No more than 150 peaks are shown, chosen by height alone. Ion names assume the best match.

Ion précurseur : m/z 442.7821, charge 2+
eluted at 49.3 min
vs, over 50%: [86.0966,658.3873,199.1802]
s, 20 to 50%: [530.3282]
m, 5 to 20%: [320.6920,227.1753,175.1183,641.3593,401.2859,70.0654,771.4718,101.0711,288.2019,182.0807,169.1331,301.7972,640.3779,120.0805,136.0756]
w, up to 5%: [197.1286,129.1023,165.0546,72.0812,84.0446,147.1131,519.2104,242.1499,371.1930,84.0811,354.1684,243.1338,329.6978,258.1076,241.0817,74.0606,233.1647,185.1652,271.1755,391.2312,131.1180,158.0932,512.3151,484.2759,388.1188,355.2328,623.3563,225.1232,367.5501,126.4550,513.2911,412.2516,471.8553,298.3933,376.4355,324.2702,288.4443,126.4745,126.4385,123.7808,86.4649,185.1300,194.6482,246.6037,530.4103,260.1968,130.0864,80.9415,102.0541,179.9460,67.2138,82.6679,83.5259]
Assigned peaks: 175.12 [y1+]; 288.20 [y2+]; 401.29 [y3+]; 530.33 [y4+]; 658.39 [y5+]; 329.70 [y5++]; 771.47 [y6+]; 227.18 [b2+]; 355.23 [b3+]; 484.28 [b4+]; 158.09 [y1-NH3+]; 271.18 [y2-NH3+]; 512.32 [y4-H2O+]; 640.38 [y5-H2O+]; 641.36 [y5-NH3+]; 320.69 [y5-H2O++]; 199.18 [a2+]; 225.12 [int EL-H2O]; 242.15 [int LQ]; 243.13 [int EL]; 258.11 [int QE]; 371.19 [int LQE]; 84.04 [immonium E-H2O]; 86.10 [immonium L/I]; 101.07 [immonium Q]; 102.05 [immonium E]
Suggested sequence: LLQELLR
Match probability: 99%
Molecular formula: C40H73N11O11
Error: +0.6 ppm
Intensity explained: 80%
Bonds covered: 6 of 6
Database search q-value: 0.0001
Measured neutral mass: 883.550 Da
Order not fixed by the main ion series: none

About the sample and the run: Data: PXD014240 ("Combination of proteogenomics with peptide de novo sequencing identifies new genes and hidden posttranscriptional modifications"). The sample was taken from Sordaria macrospora. Digestion of the proteins employed trypsin.